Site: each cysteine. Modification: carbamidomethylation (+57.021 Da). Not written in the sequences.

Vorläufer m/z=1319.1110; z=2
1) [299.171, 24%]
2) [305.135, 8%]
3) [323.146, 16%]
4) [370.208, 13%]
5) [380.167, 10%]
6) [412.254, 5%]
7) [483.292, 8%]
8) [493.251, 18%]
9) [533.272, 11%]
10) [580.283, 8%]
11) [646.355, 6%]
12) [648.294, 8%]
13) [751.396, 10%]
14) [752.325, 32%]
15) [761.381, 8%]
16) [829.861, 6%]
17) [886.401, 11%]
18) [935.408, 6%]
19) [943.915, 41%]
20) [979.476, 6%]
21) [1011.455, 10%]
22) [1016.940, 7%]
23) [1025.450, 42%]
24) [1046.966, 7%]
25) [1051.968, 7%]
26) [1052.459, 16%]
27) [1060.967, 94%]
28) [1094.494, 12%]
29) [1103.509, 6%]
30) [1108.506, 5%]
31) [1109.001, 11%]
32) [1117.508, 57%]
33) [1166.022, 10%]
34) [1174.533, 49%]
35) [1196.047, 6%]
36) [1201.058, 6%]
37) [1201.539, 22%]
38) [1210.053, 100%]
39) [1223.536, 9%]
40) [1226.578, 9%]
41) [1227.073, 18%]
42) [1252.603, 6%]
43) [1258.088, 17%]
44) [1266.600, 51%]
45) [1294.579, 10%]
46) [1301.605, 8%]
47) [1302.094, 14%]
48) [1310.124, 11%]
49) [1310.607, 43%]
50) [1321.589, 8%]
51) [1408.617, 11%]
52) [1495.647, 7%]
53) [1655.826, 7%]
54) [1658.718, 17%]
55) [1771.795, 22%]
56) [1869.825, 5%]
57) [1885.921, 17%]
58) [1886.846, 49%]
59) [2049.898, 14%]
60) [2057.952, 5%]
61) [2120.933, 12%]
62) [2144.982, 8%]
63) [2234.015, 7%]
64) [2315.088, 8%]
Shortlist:
* ANHGLSGDARDEANSYLDYAINALS (almost certain)
Bonds covered: 21 of 24
Species: Synechocystis sp.
Precursor neutral mass: 2636.207 Da
Interpreted peaks: internal-AIN = 299.171; b_3-H2O = 305.135; b_3 = 323.146; internal-AINA = 370.208; b_4 = 380.167; internal-INAL = 412.254; b_5 = 493.251; b_6 = 580.283; y_7 = 751.396; b_8 = 752.325; b_16^2+ = 829.861; b_17^2+ = 886.401; b_18-NH3^2+ = 935.408; b_18^2+ = 943.915; b_10 = 979.476; b_19-NH3^2+ = 1016.940; b_19^2+ = 1025.450; b_20-H2O^2+ = 1051.968; b_20-NH3^2+ = 1052.459; b_20^2+ = 1060.967; b_11 = 1094.494; b_21-H2O^2+ = 1108.506; b_21-NH3^2+ = 1109.001; b_21^2+ = 1117.508; b_22-NH3^2+ = 1166.022; b_22^2+ = 1174.533; b_23-H2O^2+ = 1201.058; b_23-NH3^2+ = 1201.539; b_23^2+ = 1210.053; b_12 = 1223.536; y_23^2+ = 1226.578; y_23^2+ M+1 = 1227.073; b_24-NH3^2+ = 1258.088; b_24^2+ = 1266.600; b_13 = 1294.579; prec-H2O^2+ = 1310.124; prec-NH3^2+ = 1310.607; b_14 = 1408.617; b_15 = 1495.647; b_16 = 1658.718; b_17 = 1771.795; b_18-NH3 = 1869.825; y_17 = 1885.921; b_18 = 1886.846; b_19 = 2049.898; y_19 = 2057.952; b_20 = 2120.933; y_20 = 2144.982; b_21 = 2234.015; y_22 = 2315.088

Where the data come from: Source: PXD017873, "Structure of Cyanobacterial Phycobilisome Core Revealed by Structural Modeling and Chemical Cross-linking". The sample under study is from Synechocystis sp. PCC 6803 substr. GT-S. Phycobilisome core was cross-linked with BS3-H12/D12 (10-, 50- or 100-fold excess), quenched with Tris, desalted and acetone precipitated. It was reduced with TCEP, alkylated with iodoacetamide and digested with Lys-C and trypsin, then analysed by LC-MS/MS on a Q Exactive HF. Recorded for this sample: treatment: BS3 chemical cross-linking. The sample was digested using trypsin. Spectra from Q Exactive HF.